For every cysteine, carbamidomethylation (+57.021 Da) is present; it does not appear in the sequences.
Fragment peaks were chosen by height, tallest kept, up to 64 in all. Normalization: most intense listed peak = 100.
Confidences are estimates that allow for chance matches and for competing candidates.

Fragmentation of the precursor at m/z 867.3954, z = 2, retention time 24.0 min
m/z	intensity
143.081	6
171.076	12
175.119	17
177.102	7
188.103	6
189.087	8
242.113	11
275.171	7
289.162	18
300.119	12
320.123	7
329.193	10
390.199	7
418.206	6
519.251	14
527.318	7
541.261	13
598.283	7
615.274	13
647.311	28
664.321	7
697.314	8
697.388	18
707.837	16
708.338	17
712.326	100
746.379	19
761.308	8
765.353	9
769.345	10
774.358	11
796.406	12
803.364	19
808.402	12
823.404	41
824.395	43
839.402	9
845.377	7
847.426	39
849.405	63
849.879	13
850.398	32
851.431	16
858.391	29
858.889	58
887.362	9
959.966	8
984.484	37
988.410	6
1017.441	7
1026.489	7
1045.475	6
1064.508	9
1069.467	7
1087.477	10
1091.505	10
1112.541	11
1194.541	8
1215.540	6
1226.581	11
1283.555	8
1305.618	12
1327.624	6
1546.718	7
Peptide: GFDSTNQHTVQTENR
Confidence: 99%
Close rivals: -
Precursor mass error: -0.1 ppm
Matched intensity: 39%
Bond coverage: 13 of 14
Source protein: DnaJ homolog subfamily B member 9 (DNAJB9, Q9UBS3)
Residues: 181-195
Taxon: Homo sapiens
Annotated peaks:
y1	175.119
a2	177.102
y2	289.162
b3	320.123
y3	418.206
y4	519.251
y5	647.311
y11(2+)	664.321
y12(2+)	707.837
y12(2+) M+1	708.338
y6	746.379
y13(2+)	765.353
y7	847.426
prec-H2O(2+)	858.391
prec-NH3(2+)	858.889
b8	887.362
y8	984.484
b9	988.410
b10-H2O	1069.467
b10	1087.477
y9	1112.541
b11	1215.540
y10	1226.581
y11	1327.624

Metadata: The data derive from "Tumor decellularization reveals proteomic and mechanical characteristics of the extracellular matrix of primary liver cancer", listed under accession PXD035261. Derived from Homo sapiens. The enzyme used for digestion was trypsin. Fragment spectra were generated by HCD and measured on Orbitrap Fusion Lumos.